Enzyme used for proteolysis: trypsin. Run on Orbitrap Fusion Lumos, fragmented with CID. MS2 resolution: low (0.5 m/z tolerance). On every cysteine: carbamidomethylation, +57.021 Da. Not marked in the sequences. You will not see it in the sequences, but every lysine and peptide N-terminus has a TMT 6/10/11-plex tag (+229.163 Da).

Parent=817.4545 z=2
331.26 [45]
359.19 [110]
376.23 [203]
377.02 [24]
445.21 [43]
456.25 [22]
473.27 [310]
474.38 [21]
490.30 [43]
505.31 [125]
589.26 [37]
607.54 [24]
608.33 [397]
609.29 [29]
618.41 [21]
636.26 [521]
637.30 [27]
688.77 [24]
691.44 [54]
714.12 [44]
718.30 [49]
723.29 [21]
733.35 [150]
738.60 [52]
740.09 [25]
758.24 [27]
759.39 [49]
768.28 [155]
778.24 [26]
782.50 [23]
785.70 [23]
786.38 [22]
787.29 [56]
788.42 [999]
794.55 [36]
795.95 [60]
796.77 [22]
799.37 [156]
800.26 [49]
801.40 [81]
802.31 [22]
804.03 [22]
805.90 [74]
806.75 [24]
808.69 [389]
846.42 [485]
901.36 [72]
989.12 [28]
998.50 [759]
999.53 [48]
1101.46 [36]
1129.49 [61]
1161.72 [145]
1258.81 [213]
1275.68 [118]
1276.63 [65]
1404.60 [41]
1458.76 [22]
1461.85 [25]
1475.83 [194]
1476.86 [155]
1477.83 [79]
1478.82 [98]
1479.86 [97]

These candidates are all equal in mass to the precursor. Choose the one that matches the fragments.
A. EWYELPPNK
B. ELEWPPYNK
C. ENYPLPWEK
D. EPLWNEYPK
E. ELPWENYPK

C, that is, ENYPLPWEK. Counting the matched b and y ions gives 5 for A, 6 for B, 15 for C, 9 for D and 8 for E.

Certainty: confident, 99%
Peak identities: 376.23 [y1 +K], 505.31 [y2 +E], 691.44 [y3 +W], 788.42 [y4 +P], 998.50 [y6 +PL], 1161.72 [y7 +Y], 1275.68 [y8 +N], 359.19 [b1 +E], 473.27 [b2 +N], 636.26 [b3 +Y], 733.35 [b4 +P], 846.42 [b5 +L], 1129.49 [b7 +PW], 456.25 [b2-NH3], 618.41 [b3-H2O], 331.26 [a1], 445.21 [a2], 608.33 [a3], 808.69 [precursor-H2O++], 474.38 [b2 iso1], 637.30 [b3 iso1], 999.53 [y6 iso1], 1276.63 [y8 iso1]